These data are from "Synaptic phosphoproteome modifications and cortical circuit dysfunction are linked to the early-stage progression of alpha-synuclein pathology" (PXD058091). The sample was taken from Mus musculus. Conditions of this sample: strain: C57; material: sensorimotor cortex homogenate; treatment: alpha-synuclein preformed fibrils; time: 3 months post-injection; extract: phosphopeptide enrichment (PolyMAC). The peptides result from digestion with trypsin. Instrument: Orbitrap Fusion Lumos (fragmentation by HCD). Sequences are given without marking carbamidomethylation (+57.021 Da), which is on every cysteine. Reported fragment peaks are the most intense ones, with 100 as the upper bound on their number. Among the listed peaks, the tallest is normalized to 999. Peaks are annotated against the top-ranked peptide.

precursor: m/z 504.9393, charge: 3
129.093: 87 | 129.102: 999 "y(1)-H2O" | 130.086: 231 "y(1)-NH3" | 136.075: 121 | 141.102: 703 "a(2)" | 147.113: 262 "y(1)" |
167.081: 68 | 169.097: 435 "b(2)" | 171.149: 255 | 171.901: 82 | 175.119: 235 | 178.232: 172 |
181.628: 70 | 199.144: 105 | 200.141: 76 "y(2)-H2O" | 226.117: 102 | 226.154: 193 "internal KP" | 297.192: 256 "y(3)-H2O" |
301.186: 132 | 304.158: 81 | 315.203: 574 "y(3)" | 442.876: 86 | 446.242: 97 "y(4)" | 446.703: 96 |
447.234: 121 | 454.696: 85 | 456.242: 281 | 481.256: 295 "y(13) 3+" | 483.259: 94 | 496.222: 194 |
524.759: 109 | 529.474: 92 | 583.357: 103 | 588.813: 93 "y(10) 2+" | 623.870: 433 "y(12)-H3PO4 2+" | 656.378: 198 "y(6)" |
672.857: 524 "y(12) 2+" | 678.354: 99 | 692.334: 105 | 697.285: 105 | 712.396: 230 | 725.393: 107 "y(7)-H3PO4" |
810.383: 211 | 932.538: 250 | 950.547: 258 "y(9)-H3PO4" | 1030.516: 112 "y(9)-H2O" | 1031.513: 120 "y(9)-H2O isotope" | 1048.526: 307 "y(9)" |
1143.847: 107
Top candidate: APPAKPKS(+79.97)PLMPAK
Posterior probability: 0.99
Other candidates: none
Modifications: phosphorylation on S8
Elemental formula: C66H114N17O19PS
Calculated mass: 1511.7935 Da
Error: +1.7 ppm
Backbone bonds with an ion: 8 of 13
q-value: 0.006
Residues the ladder does not order: P3-A4, P6-S8, P9-L10, P12-A13